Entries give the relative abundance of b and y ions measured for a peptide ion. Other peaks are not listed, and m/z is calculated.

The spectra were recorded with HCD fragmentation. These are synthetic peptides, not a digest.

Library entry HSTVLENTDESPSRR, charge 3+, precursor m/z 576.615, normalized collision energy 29
175.119 ... 5 = y1
225.098 ... 28 = b2
258.156 ... 2 = y4^2
301.672 ... 11 = y5^2
326.146 ... 2 = b3
366.193 ... 25 = y6^2
423.707 ... 1 = y7^2
425.214 ... 3 = b4
441.719 ... 2 = b8^2
515.305 ... 2 = y4
531.252 ... 10 = y9^2
538.298 ... 2 = b5
595.773 ... 6 = y10^2
602.337 ... 3 = y5
652.315 ... 15 = y11^2
667.341 ... 4 = b6
701.850 ... 15 = y12^2
731.379 ... 5 = y6
752.374 ... 73 = y13^2
777.363 ... 2 = b14^2
781.384 ... 2 = b7
795.890 ... 100 = y14^2
997.458 ... 5 = b9
1126.501 ... 2 = b10

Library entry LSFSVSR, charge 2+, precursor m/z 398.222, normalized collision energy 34
175.119 ... 87 = y1
201.123 ... 26 = b2
262.151 ... 12 = y2
361.219 ... 21 = y3
448.251 ... 79 = y4
595.320 ... 92 = y5
682.352 ... 100 = y6

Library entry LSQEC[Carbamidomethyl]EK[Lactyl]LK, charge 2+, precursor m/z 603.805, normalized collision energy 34
147.113 ... 94 = y1
201.123 ... 54 = b2
260.197 ... 65 = y2
329.182 ... 8 = b3
458.225 ... 8 = b4
460.313 ... 100 = y3
589.356 ... 71 = y4
749.386 ... 4 = y5

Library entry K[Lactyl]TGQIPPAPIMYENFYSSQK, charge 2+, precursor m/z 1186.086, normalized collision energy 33
147.113 ... 26 = y1
302.171 ... 100 = b2
449.235 ... 22 = y4
487.251 ... 94 = b4
600.335 ... 36 = b5
886.422 ... 89 = y15^2
1165.516 ... 20 = y9
1296.557 ... 21 = y10
1506.693 ... 45 = y12
1674.783 ... 27 = y14
1771.836 ... 82 = y15

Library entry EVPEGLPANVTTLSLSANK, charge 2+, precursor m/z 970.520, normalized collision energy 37
147.113 ... 8 = y1
229.118 ... 14 = b2
261.156 ... 25 = y2
332.193 ... 14 = y3
419.225 ... 39 = y4
512.235 ... 6 = b5
532.309 ... 17 = y5
619.341 ... 50 = y6
625.319 ... 6 = b6
658.364 ... 8 = y13^2
732.425 ... 19 = y7
833.473 ... 22 = y8
856.465 ... 3 = y17^2
934.520 ... 44 = y9
1033.589 ... 11 = y10
1147.632 ... 14 = y11
1218.669 ... 11 = y12
1315.722 ... 100 = y13
1428.806 ... 3 = y14
1485.827 ... 6 = y15
1711.922 ... 3 = y17

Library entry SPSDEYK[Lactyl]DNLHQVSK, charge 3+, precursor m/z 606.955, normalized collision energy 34
147.113 ... 61 = y1
185.092 ... 100 = b2
234.145 ... 93 = y2
272.124 ... 22 = b3
299.669 ... 11 = y5^2
333.213 ... 40 = y3
387.151 ... 12 = b4
413.233 ... 16 = y7^2
461.272 ... 55 = y4
470.746 ... 11 = y8^2
516.194 ... 14 = b5
570.804 ... 26 = y9^2
598.331 ... 73 = y5
611.267 ... 7 = b10^2
652.336 ... 39 = y10^2
711.415 ... 13 = y6
716.857 ... 11 = y11^2
774.370 ... 9 = y12^2
793.360 ... 7 = b13^2
817.886 ... 51 = y13^2
825.458 ... 35 = y7
940.485 ... 74 = y8
1140.601 ... 45 = y9
1303.664 ... 13 = y10

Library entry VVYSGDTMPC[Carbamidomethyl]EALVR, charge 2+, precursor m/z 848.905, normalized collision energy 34
175.119 ... 21 = y1
199.144 ... 27 = b2
274.187 ... 3 = y2
362.207 ... 2 = b3
387.271 ... 3 = y3
422.721 ... 3 = y7^2
458.309 ... 7 = y4
587.351 ... 2 = y5
747.382 ... 2 = y6
844.435 ... 100 = y7
975.475 ... 20 = y8
1076.523 ... 28 = y9
1191.550 ... 14 = y10
1248.571 ... 31 = y11
1335.603 ... 33 = y12
1498.667 ... 27 = y13

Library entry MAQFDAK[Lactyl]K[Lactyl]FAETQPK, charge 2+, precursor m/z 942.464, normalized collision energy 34
147.113 ... 11 = y1
203.085 ... 28 = b2
244.166 ... 100 = y2
331.143 ... 55 = b3
372.224 ... 11 = y3
473.272 ... 37 = y4
478.212 ... 7 = b4
593.239 ... 9 = b5
602.314 ... 26 = y5
610.830 ... 5 = y9^2
664.276 ... 9 = b6
673.352 ... 46 = y6
820.420 ... 84 = y7
864.392 ... 8 = b7
1020.536 ... 78 = y8
1064.508 ... 5 = b8
1220.652 ... 55 = y9
1291.689 ... 38 = y10
1406.716 ... 49 = y11
1553.785 ... 34 = y12

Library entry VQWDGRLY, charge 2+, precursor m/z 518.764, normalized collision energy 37
182.081 ... 3 = y1
228.134 ... 25 = b2
295.165 ... 4 = y2
451.266 ... 2 = y3
508.288 ... 83 = y4
623.315 ... 46 = y5
742.363 ... 1 = b6
809.394 ... 100 = y6
937.453 ... 7 = y7